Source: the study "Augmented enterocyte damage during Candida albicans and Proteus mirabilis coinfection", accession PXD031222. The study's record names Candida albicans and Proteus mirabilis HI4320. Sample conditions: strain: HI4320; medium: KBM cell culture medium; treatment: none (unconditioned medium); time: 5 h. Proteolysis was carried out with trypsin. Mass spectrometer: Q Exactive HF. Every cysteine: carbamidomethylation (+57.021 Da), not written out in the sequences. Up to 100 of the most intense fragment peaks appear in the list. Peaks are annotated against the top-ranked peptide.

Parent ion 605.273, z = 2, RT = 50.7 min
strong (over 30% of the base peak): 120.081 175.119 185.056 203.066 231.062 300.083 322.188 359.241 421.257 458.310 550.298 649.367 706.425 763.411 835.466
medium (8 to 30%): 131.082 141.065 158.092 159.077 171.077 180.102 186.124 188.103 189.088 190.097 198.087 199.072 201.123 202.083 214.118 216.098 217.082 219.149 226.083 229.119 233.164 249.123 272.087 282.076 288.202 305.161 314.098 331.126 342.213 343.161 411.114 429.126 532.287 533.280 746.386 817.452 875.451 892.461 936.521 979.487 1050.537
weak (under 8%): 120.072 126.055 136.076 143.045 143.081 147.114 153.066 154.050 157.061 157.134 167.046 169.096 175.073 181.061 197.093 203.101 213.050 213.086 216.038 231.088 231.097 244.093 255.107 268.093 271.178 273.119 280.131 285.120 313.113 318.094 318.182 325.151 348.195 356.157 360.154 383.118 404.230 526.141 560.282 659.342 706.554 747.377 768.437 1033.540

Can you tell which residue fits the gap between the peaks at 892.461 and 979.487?
The observed gap, 87.026, agrees with the residue mass of serine (S), 87.032.

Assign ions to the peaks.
{"y(1)": 175.12, "y(2)": 322.19, "y(3)": 421.26, "y(4)": 550.30, "y(5)": 649.37, "y(6)": 763.41, "y(7)": 892.46, "y(8)": 979.49, "b(2)": 231.06, "b(3)": 318.09, "y(1)-17": 158.09, "y(2)-17": 305.16, "y(3)-17": 404.23, "y(4)-18": 532.29, "y(6)-17": 746.39, "b(2)-18": 213.05, "b(3)-18": 300.08, "b(4)-18": 429.13, "a(2)": 203.07, "NV-28 internal": 186.12, "SE-28 internal": 189.09, "SE-18 internal": 199.07, "VE-28 internal": 201.12, "NV internal": 214.12, "EN-28 internal": 216.10, "SE internal": 217.08, "EN-18 internal": 226.08, "VE internal": 229.12, "EN internal": 244.09, "SEN-18 internal": 313.11, "ENV-18 internal": 325.15, "SEN internal": 331.13, "ENV internal": 343.16, "Imm-F": 120.08}

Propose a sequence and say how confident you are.
DDSENVEVFR
Confidence: confident, 99%
Probable second peptide in the scan: ASNTETFVAIR/2 at m/z 604.82, with b(2) 159.08, b(3) 273.12, y(2) 288.20, y(3) 359.24, y(4) 458.31, y(6) 706.43, y(7) 835.47, y(8) 936.52